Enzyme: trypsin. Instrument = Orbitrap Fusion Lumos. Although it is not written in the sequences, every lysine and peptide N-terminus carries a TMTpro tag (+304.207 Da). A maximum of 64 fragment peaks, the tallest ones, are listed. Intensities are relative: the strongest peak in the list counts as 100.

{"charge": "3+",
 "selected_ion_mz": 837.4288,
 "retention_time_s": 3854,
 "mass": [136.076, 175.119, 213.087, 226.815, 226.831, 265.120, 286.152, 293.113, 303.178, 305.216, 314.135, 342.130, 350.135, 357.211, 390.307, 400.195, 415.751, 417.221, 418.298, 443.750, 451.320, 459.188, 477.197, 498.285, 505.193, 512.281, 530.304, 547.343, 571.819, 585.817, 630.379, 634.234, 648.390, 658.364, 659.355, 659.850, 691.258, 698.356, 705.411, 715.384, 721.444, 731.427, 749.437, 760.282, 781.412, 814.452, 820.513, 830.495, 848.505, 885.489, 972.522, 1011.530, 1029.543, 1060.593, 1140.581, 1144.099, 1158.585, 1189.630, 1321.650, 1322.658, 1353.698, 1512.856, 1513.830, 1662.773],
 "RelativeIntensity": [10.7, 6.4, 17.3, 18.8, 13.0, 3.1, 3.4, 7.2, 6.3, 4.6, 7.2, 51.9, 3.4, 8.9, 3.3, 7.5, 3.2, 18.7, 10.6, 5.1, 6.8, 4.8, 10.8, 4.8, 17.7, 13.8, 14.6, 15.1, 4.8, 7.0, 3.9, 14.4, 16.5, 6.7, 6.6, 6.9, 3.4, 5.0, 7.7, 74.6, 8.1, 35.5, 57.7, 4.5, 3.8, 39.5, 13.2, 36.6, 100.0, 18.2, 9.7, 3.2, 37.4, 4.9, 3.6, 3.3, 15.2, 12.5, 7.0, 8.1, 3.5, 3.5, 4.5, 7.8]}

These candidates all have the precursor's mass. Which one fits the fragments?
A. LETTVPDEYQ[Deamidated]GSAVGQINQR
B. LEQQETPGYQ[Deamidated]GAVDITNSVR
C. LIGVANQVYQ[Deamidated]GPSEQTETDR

Best fit: A
Matched b and y ions stand at 20 for A, 3 for B and 2 for C.

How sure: 99%
Explained peaks: 136.076 is Y immonium, 175.119 is y1, 213.087 is int(PD), 265.120 is int(EY-CO), 286.152 is y2-NH3, 293.113 is int(EY), 303.178 is y2, 305.216 is intact tag, 342.130 is int(PDE), 350.135 is int(YQ[Deamidated]G), 390.307 is a1, 400.195 is y3-NH3, 417.221 is y3, 418.298 is b1, 505.193 is int(PDEY), 530.304 is y4, 547.343 is b2, 630.379 is b3-H2O, 634.234 is int(PDEYQ[Deamidated]), 648.390 is b3, 658.364 is y5, 691.258 is int(PDEYQ[Deamidated]G), 698.356 is y6-NH3, 715.384 is y6, 721.444 is a4, 731.427 is b4-H2O, 749.437 is b4, 814.452 is y7, 820.513 is a5, 830.495 is b5-H2O, 848.505 is b5, 885.489 is y8, 972.522 is y9, 1011.530 is y10-H2O, 1029.543 is y10, 1060.593 is b7, 1140.581 is y11-H2O, 1158.585 is y11, 1189.630 is b8, 1321.650 is y12, 1322.658 is y12 isotope, 1662.773 is y15